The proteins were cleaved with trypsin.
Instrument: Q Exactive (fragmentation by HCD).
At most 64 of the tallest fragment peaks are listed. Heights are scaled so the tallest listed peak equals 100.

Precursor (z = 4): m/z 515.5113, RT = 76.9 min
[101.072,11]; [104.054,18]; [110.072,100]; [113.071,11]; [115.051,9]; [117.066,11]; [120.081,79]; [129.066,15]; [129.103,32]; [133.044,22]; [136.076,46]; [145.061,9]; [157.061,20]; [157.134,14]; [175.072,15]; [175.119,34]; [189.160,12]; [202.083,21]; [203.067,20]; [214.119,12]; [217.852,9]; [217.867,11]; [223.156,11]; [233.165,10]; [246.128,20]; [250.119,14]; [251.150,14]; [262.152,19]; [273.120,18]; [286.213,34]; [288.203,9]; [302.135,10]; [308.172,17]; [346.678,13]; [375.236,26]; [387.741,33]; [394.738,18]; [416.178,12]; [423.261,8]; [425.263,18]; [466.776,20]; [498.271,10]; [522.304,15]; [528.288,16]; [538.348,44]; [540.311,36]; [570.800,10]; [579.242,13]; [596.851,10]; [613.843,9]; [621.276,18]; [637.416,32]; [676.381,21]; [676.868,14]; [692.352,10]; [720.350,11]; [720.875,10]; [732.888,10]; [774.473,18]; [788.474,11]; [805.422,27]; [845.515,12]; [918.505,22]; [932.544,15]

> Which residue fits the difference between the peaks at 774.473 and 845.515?
The two peaks differ by 71.042; this matches alanine (A), residue mass 71.037.

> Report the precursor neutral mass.
Result 2058.016 Da; calc: (m/z − 1.00728) × 4.

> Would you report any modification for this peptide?
Yes. On the peptide: carbamidomethylation on C7.

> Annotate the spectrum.
175.119 y(1) +R, 288.203 y(2) +L, 425.263 y(3) +H, 538.348 y(4) +L, 637.416 y(5) +V, 774.473 y(6) +H, 387.741 y(6)^2+, 845.515 y(7) +A, 423.261 y(7)^2+, 932.544 y(8) +S, 466.776 y(8)^2+, 540.311 y(9)^2+ +F, 596.851 y(10)^2+ +L, 676.868 y(11)^2+ +C[+57.0215], 203.067 b(2) +SD, 302.135 b(3) +V, 416.178 b(4) +N, 579.242 b(5) +Y, 175.072 a(2), 214.119 int(VN), 223.156 int(LH-CO), 251.150 int(LH), 308.172 int(AHV), 101.072 Imm-Q, 110.072 Imm-H, 120.081 Imm-F, 133.044 Imm-C(cam), 136.076 Imm-Y

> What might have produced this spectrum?
SDVNYQC[+57.0215]LFSAHVLHLR
Match probability: 0.99
Apparently also in the isolation window: SGGPHGAGVLGLHLEGPFISR (4+), giving 145.061 b(2), 202.083 b(3), 262.152 y(2), 375.236 y(3), 522.304 y(4), 621.276 b(8), 676.381 y(6), 805.422 y(7), 918.505 y(8)